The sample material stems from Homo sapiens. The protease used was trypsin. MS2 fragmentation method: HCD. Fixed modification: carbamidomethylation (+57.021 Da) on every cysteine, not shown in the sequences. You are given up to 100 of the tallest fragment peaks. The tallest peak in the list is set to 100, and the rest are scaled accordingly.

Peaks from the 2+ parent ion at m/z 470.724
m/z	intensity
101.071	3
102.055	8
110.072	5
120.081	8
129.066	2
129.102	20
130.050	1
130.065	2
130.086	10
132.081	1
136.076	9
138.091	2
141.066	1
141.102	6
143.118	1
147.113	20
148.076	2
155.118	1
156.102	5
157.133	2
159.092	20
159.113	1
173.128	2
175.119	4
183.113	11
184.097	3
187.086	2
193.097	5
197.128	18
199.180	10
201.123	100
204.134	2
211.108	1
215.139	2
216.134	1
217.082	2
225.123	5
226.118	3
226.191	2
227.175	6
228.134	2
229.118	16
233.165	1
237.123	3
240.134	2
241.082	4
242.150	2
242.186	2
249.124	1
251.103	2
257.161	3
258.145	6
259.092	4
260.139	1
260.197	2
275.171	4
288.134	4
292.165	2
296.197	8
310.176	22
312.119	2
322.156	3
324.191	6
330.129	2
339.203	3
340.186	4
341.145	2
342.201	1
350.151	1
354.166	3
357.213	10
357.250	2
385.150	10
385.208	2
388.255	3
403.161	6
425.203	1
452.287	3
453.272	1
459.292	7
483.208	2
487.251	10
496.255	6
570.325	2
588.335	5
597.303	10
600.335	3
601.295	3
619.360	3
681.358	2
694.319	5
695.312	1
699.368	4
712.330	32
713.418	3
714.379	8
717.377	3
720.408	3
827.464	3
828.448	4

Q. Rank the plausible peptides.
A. DLDTWYK
P(correct): 0.99
Lower-ranked matches: none

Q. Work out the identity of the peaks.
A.
147.11 y1
310.18 y2
496.26 y3
597.30 y4
712.33 y5
229.12 b2
129.10 y1-H2O
130.09 y1-NH3
292.17 y2-H2O
694.32 y5-H2O
211.11 b2-H2O
201.12 a2
217.08 int. DT
260.14 int. TW-CO
288.13 int. TW
322.16 int. WY-CO
350.15 int. WY
385.15 int. DTW-H2O
403.16 int. DTW
136.08 immonium Y
159.09 immonium W

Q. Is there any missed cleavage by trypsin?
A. The peptide contains none.